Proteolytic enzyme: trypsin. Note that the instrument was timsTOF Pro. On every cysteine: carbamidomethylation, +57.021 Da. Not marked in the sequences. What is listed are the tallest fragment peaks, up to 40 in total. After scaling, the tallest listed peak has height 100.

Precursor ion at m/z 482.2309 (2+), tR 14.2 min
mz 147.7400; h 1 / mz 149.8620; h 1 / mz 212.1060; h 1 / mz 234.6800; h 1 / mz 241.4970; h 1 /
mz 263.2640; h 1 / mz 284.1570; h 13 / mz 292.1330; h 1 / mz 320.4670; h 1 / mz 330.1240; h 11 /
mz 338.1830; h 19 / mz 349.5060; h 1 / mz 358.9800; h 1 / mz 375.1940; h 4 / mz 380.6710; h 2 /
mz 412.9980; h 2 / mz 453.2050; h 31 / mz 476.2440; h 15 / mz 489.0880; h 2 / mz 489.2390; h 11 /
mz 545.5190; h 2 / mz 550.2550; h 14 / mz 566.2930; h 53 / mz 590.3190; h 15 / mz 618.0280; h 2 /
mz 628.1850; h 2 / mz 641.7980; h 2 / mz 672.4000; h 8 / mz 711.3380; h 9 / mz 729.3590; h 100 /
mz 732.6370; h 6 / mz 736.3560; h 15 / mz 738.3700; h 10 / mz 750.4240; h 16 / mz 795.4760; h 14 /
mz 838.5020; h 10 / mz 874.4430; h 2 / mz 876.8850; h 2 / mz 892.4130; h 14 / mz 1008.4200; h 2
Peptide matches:
1. AYYIDYR (prob. 99%)
PTMs: none
Monoisotopic mass: 962.4498 Da
Mass error: -2.6 ppm
Measured neutral mass: 962.447 Da
Peptide ends: one end was not made by the enzyme
Interpreted peaks: y2 (338.1830) | y3 (453.2050) | y4 (566.2930) | y5-18 (711.3380) | y5 (729.3590) | y6 (892.4130)